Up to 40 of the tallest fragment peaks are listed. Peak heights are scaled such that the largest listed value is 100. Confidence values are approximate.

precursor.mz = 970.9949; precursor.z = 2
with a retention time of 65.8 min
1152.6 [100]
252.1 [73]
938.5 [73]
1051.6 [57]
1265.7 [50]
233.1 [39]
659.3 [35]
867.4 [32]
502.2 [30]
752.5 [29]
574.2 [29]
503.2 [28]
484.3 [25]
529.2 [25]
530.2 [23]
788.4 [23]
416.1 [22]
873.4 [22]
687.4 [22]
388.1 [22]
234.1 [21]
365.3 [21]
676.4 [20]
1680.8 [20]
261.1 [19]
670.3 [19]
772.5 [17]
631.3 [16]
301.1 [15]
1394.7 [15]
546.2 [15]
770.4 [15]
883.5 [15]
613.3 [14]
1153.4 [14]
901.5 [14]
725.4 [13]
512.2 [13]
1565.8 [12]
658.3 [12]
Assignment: FLDGNELTLADC[+57.0215]NLLPK[+8.0142]
P(correct): 99%
Modifications: carbamidomethylation on C12 and a heavy SILAC label on K17; Mass error: -2.7 ppm; Share of listed intensity explained: 62%; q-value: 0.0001; Protein match: Chloride intracellular channel protein 1 (CLIC1, O00299); Location: 167-183; Taxon: Homo sapiens; Neutral mass: 1939.975 Da
Peak assignments: 252.1 = y2, 365.3 = y3, 752.5 = y6, 867.4 = y7, 938.5 = y8, 1051.6 = y9, 1152.6 = y10, 1265.7 = y11, 1394.7 = y12, 1565.8 = y14, 1680.8 = y15, 261.1 = b2, 676.4 = b6, 529.2 = b5-18, 658.3 = b6-18, 659.3 = b6-17, 873.4 = b8-17, 233.1 = a2, 1153.4 = y10 isotope

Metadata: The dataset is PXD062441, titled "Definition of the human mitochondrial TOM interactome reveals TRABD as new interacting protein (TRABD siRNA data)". The sample was obtained from Homo sapiens. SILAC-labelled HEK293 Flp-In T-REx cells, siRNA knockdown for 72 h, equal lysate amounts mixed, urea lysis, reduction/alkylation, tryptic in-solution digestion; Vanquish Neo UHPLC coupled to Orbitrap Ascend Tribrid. The sample: strain: HEK293 Flp-In T-REx; material: whole cell lysate; medium: SILAC DMEM high glucose with 10% dialyzed FBS; time: 72 h after siRNA transfection; silac mix: TRABD siRNA versus non-targeting siRNA. Enzymatic digestion was performed using trypsin. The spectra come from Orbitrap Ascend, and fragmentation was by HCD. MS2 resolution: low (0.5 m/z tolerance).